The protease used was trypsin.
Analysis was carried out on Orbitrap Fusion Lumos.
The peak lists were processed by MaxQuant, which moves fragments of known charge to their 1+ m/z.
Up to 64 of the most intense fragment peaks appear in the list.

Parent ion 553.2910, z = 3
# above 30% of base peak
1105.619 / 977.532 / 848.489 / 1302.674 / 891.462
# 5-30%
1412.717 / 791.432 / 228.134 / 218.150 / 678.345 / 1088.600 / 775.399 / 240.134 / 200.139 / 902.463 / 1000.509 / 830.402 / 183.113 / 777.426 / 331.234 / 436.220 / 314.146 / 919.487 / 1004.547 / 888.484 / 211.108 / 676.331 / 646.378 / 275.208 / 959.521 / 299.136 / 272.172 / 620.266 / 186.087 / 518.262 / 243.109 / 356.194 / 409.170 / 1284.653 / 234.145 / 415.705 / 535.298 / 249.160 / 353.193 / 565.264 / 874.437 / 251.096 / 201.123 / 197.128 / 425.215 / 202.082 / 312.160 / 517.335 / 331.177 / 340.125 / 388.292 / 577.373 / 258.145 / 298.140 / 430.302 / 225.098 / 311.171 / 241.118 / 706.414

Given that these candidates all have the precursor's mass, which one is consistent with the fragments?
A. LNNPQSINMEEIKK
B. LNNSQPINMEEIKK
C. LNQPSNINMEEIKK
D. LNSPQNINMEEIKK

Option: C; peptide: LNQPSNINMEEIKK.

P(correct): 99%
Interpreted peaks: {"y(11)": 1302.674, "y(7)": 891.462, "y(12)-H2O": 1412.717, "b(2)": 228.134, "a(2)": 200.139, "y(6)": 777.426, "b(4)-NH3": 436.220, "y(8)": 1004.547, "b(2)-NH3": 211.108, "y(5)": 646.378, "y(2)": 275.208, "internal PSN": 299.136, "b(3)": 356.194, "y(11)-H2O": 1284.653, "y(7)-NH3": 874.437, "y(4)": 517.335, "y(3)": 388.292}